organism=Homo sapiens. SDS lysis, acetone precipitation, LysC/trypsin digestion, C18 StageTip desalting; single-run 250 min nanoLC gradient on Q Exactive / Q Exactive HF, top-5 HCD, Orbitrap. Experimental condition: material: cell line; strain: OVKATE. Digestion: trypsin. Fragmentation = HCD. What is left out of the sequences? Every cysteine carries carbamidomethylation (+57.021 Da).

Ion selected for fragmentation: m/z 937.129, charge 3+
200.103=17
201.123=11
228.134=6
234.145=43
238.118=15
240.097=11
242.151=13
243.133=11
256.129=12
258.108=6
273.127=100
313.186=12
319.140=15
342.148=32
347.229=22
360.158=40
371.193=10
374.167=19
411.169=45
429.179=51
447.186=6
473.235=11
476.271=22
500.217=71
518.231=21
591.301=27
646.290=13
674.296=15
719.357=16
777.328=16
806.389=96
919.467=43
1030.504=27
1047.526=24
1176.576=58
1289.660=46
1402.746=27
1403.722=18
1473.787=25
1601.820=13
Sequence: [Acetyl]-MVSSAQMGFNLQALLEQLSQDELSK
Conf.: 99%
Alternatives: none found
PTMs: acetylation on the N-terminus; Formula: C120H197N31O42S2; Cleavages seen: 18 of 24; Protein match: NACHT, LRR and PYD domains-containing protein 2 (NLRP2, Q9NX02); Location: 1-25; Organism: Homo sapiens; Order not fixed by the main ion series: M1-V2, G8-Q12, S24-K25
Marked peaks:
200.103=17 = internal AQ
201.123=11 = internal LS
228.134=6 = internal NL
234.145=43 = y2
238.118=15 = unknown
240.097=11 = internal EQ-H2O
242.151=13 = internal LQ
243.133=11 = internal LE
256.129=12 = unknown
258.108=6 = internal EQ
273.127=100 = b2
313.186=12 = internal LQA
319.140=15 = internal GFN
342.148=32 = b3-H2O
347.229=22 = y3
360.158=40 = b3
371.193=10 = internal LEQ
374.167=19 = internal SSAQ
411.169=45 = unknown
429.179=51 = b4-H2O
447.186=6 = b4
473.235=11 = unknown
476.271=22 = y4
500.217=71 = b5-H2O
518.231=21 = b5
591.301=27 = y5
646.290=13 = b6
674.296=15 = unknown
719.357=16 = y6
777.328=16 = b7
806.389=96 = y7
919.467=43 = y8
1030.504=27 = y9-NH3
1047.526=24 = y9
1176.576=58 = y10
1289.660=46 = y11
1402.746=27 = y12
1403.722=18 = unknown
1473.787=25 = y13
1601.820=13 = unknown